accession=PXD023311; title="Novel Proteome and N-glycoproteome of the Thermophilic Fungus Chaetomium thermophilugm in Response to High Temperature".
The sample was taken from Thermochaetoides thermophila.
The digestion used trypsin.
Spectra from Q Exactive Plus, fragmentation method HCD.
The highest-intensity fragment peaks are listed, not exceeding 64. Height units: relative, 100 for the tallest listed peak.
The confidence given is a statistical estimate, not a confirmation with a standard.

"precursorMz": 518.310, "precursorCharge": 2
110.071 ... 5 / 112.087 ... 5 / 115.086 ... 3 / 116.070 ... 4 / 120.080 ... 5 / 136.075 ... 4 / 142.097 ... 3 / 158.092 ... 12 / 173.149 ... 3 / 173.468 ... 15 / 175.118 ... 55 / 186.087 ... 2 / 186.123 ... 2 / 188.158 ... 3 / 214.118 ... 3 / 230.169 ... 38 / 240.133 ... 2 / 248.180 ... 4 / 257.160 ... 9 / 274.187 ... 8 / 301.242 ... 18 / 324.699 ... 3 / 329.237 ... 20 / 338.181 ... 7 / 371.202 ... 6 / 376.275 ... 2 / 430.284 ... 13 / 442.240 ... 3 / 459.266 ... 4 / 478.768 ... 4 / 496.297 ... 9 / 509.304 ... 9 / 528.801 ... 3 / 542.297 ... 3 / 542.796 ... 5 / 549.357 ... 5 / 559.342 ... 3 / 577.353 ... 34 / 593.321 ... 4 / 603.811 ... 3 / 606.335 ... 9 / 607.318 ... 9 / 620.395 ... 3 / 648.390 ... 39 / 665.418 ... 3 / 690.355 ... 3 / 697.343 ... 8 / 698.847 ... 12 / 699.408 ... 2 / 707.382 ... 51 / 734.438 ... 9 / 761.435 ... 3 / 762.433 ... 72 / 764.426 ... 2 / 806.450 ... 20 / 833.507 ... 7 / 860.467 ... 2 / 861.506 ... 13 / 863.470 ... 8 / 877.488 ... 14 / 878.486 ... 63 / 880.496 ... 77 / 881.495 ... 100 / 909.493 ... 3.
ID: (+229.16)-VTFANVR, 0.99
Modifications: a TMT 6/10/11-plex tag on the N-terminus
Calculated monoisotopic mass: 1034.6076 Da
Intensity explained: 53%
Neutral mass: 1034.605 Da
Residues whose order the peaks leave open: none
Peaks accounted for:
762.433: b5
175.118: y1
707.382: y6
648.390: b4
230.169: whole tag
577.353: b3
329.237: b1
301.242: a1
430.284: b2
861.506: b6
158.092: y1-NH3
509.304: parent-H2O^2+
606.335: y5
257.160: y2-NH3
734.438: a5
274.187: y2
833.507: a6
371.202: y3-NH3
112.087: Imm-R-NH3
120.080: Imm-F
549.357: a3
459.266: y4
559.342: b3-H2O
620.395: a4
690.355: y6-NH3
442.240: y4-NH3
214.118: internal NV
186.123: internal NV-CO
186.087: internal AN